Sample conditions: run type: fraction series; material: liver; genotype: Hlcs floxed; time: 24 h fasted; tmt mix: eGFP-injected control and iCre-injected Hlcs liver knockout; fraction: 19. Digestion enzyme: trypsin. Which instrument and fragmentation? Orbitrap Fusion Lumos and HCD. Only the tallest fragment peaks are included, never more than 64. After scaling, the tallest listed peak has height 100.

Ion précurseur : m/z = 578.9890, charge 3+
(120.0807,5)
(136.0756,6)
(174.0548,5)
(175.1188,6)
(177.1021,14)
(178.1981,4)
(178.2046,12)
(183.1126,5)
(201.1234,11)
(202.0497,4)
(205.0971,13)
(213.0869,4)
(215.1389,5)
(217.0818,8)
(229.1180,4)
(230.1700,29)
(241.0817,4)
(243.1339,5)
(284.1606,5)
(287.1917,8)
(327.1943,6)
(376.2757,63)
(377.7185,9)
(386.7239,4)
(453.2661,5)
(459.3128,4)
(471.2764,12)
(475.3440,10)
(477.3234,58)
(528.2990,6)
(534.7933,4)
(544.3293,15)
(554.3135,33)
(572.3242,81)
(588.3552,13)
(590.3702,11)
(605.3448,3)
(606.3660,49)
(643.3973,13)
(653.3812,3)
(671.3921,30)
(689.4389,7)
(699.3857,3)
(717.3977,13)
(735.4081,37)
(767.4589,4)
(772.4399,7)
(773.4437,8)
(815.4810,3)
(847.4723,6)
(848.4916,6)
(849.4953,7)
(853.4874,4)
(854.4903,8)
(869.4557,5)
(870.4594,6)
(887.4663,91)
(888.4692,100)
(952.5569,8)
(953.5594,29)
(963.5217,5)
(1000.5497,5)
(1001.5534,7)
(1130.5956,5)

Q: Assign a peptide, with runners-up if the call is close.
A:
* [TMT6plex]-GPSTVTDLEETK[TMT6plex] (secure)

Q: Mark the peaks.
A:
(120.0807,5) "unassigned"
(136.0756,6) "unassigned"
(174.0548,5) "unassigned"
(175.1188,6) "unassigned"
(177.1021,14) "unassigned"
(178.1981,4) "unassigned"
(178.2046,12) "unassigned"
(183.1126,5) "TV-H2O internal"
(201.1234,11) "TV internal"
(202.0497,4) "unassigned"
(205.0971,13) "unassigned"
(213.0869,4) "unassigned"
(215.1389,5) "LE-CO internal"
(217.0818,8) "TD internal"
(229.1180,4) "DL internal"
(230.1700,29) "whole tag"
(241.0817,4) "unassigned"
(243.1339,5) "LE internal"
(284.1606,5) "unassigned"
(287.1917,8) "b1"
(327.1943,6) "unassigned"
(376.2757,63) "y1"
(377.7185,9) "unassigned"
(386.7239,4) "unassigned"
(453.2661,5) "b3-H2O"
(459.3128,4) "y2-H2O"
(471.2764,12) "b3"
(475.3440,10) "unassigned"
(477.3234,58) "y2"
(528.2990,6) "unassigned"
(534.7933,4) "unassigned"
(544.3293,15) "a4"
(554.3135,33) "b4-H2O"
(572.3242,81) "b4"
(588.3552,13) "y3-H2O"
(590.3702,11) "unassigned"
(605.3448,3) "unassigned"
(606.3660,49) "y3"
(643.3973,13) "a5"
(653.3812,3) "b5-H2O"
(671.3921,30) "b5"
(689.4389,7) "unassigned"
(699.3857,3) "unassigned"
(717.3977,13) "y4-H2O"
(735.4081,37) "y4"
(767.4589,4) "unassigned"
(772.4399,7) "b6"
(773.4437,8) "unassigned"
(815.4810,3) "unassigned"
(847.4723,6) "unassigned"
(848.4916,6) "y5"
(849.4953,7) "unassigned"
(853.4874,4) "unassigned"
(854.4903,8) "unassigned"
(869.4557,5) "b7-H2O"
(870.4594,6) "unassigned"
(887.4663,91) "b7"
(888.4692,100) "b7 isotope"
(952.5569,8) "unassigned"
(953.5594,29) "unassigned"
(963.5217,5) "y6"
(1000.5497,5) "b8"
(1001.5534,7) "unassigned"
(1130.5956,5) "unassigned"

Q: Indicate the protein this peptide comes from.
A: AP-2 complex subunit alpha-2 (Ap2a2, P17427), residues 620 to 631.

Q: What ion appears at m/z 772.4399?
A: m/z 772.4399 is identified as b6, representing the first 6 residues (GPSTVT), charge 1+.

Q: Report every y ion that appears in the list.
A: y1, y2, y3, y4, y5 and y6.

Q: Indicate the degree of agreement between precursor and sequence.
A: The mass error is -0.1 ppm, as the calculated m/z is 578.9890.